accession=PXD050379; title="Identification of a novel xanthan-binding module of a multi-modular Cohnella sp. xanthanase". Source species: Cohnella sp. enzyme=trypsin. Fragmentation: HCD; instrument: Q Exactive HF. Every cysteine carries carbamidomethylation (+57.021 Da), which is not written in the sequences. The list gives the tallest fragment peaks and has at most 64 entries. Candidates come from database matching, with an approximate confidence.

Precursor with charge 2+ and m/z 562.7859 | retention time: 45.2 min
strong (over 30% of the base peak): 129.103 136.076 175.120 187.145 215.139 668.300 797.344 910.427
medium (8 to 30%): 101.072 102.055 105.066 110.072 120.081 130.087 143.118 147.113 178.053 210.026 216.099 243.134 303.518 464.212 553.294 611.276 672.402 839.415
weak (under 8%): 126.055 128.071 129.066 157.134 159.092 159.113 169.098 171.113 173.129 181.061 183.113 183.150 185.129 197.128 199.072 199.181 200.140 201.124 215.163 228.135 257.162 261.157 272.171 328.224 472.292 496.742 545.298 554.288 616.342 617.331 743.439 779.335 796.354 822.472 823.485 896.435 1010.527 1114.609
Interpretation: TLIEGFSSDR
Probability correct: 99%
Calculated mass: 1123.5510 Da
Backbone bonds with an ion: 6 of 9
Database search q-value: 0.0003
From protein: Homoserine dehydrogenase (KB449_07850, A0ABT6TDU3)
Labelled peaks: imm(E) at 102.055; imm(F) at 120.081; y1 at 175.120; a2 at 187.145; b2-H2O at 197.128; b2 at 215.139; internal-IE at 243.134; b3 at 328.224; y4 at 464.212; y5 at 611.276; y6 at 668.300; y7-H2O at 779.335; y7 at 797.344; y8 at 910.427